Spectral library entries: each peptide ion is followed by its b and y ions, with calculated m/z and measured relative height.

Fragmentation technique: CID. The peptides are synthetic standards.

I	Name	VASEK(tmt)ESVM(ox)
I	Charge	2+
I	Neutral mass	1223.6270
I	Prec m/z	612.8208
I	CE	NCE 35
#m/z интенсивность отнесение
1059.588 999 b8
1054.529 70 y7
967.497 40 y6
960.520 410 b7
873.488 370 b6
838.454 150 y5
744.445 290 b5
563.287 140 y8^2
530.298 440 b8^2
527.768 799 y7^2
484.252 60 y6^2
481.196 220 y4
437.248 70 b6^2
419.731 10 y5^2
387.187 40 b4
372.726 10 b5^2
352.154 110 y3
265.122 190 y2
258.145 10 b3
$$$$

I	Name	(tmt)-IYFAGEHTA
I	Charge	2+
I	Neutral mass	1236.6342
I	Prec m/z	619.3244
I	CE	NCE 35
#m/z интенсивность отнесение
1047.546 50 b7
910.487 480 b6
895.394 60 y8
781.445 50 b5
724.423 70 b4
653.386 40 b3
585.263 20 y6
574.801 669 b8^2
524.277 999 b7^2
514.226 50 y5
506.318 40 b2
457.204 10 y4
343.254 50 b1
328.162 50 y3
$$$$

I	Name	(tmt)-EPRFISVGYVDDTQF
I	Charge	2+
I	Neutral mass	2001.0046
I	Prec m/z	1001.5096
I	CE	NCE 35
#m/z интенсивность отнесение
1708.874 20 b13
1643.806 130 y14
1607.827 30 b12
1492.800 20 b11
1377.773 50 b10
1278.704 50 b9
1115.641 40 b8
1058.620 70 b7
959.551 30 b6
944.400 20 y8
918.970 390 b14^2
887.378 10 y7
872.519 60 b5
854.941 100 b13^2
822.407 10 y14^2
804.417 999 b12^2
759.435 20 b4
746.904 639 b11^2
689.390 80 b10^2
639.856 50 b9^2
612.367 10 b3
558.324 20 b8^2
529.813 10 b7^2
359.213 80 b1
$$$$

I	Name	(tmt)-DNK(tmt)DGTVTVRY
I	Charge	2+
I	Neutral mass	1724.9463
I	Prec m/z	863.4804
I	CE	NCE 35
#m/z интенсивность отнесение
1388.779 29 b9
1381.764 73 y10
1267.721 15 y9
1188.662 29 b7
1089.594 15 b6
988.546 15 b5
931.525 911 b4
910.463 44 y8
816.498 59 b3
795.436 955 y7
772.943 455 b10^2
738.414 29 y6
694.893 88 b9^2
691.385 999 y10^2
645.359 59 b8^2
637.367 44 y5
634.364 29 y9^2
594.835 44 b7^2
545.301 29 b6^2
538.298 44 y4
459.240 15 b2
437.251 15 y3
345.197 500 b1
338.182 15 y2
$$$$